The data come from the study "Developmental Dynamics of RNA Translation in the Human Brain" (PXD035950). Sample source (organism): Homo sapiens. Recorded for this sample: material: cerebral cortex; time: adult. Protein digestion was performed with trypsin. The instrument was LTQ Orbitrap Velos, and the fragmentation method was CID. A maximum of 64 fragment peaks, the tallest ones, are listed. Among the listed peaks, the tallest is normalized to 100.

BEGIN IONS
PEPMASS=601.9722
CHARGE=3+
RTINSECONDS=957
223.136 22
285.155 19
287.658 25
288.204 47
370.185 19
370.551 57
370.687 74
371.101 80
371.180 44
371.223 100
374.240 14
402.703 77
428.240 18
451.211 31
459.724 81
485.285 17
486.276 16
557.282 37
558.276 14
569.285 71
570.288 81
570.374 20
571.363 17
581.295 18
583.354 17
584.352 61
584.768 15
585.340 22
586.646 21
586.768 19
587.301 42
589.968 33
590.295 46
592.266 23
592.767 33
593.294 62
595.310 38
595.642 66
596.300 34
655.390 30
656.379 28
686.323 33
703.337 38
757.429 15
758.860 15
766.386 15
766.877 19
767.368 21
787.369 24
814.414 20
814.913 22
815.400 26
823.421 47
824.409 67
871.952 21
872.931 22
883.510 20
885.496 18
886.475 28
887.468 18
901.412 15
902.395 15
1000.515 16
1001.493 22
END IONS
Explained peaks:
ion	m/z
y3²⁺	223.136
y4²⁺	287.658
y6²⁺	402.703
y3-NH3	428.240
y7-NH3²⁺	451.211
y7²⁺	459.724
b4	486.276
y4-NH3	557.282
p-NH3³⁺	596.300
b6	656.379
y5-NH3	686.323
y5	703.337
b7	757.429
y13-H2O²⁺	758.860
y6-NH3	787.369
b14²⁺	815.400
y14²⁺	824.409
b8	886.475
y7-NH3	901.412
b9	1000.515
Shortlist:
1. RLQ[+0.9840]SIGTENTEENRR (prob. 85%)
2. another sequence or form (prob. 15%)
Molecular formula: C71H122N26O29; Calculated mass: 1802.8871 Da; Mass error: +4.2 ppm; Bonds covered: 10 of 14; Protein match: Fructose-bisphosphate aldolase A (ALDOA, P04075); Protein's organism: Homo sapiens; Observed mass: 1802.895 Da; Order taken from the database: L2-S4, I5-G6, N13-R14